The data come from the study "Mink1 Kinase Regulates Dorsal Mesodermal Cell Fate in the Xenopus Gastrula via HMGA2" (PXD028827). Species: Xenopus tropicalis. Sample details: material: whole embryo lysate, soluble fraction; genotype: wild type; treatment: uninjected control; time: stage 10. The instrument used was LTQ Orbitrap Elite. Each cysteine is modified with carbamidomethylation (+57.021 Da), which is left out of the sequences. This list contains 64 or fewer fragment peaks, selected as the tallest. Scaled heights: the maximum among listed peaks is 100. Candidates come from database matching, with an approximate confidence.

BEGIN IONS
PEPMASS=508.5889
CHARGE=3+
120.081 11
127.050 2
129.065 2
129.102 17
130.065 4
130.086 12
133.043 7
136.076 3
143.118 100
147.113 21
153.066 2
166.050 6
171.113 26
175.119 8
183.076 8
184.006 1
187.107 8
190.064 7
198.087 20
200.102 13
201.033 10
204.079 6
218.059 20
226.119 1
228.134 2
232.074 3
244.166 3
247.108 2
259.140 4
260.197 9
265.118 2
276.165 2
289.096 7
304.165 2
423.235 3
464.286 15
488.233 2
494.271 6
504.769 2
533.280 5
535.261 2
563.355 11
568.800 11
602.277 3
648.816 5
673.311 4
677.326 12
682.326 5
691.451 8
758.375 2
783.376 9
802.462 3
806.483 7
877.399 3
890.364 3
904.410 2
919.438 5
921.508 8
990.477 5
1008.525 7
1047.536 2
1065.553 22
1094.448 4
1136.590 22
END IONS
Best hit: AVGCAGSDDKVGFLK [firm]
Monoisotopic mass: 1522.7450 Da
Explained intensity: 69%
Bond coverage: 12 of 14
Assignments: 143.118: a2, 171.113: b2, 1065.553: y10, 1136.590: y11, 147.113: y1, 218.059: internal-GC, 129.102: y1-H2O, 464.286: y4, 677.326: y13 2+, 130.086: y1-NH3, 563.355: y5, 120.081: F immonium, 568.800: y11 2+, 260.197: y2, 921.508: y8, 691.451: y6, 133.043: C(cam) immonium, 190.064: internal-GC-CO, 806.483: y7, 289.096: internal-GCA, 204.079: internal-CA-CO, 533.280: y10 2+, 648.816: y12 2+, 232.074: internal-CA, 228.134: b3, 1047.536: y10-H2O, 304.165: internal-VGF, 504.769: y9 2+, 129.065: internal-AG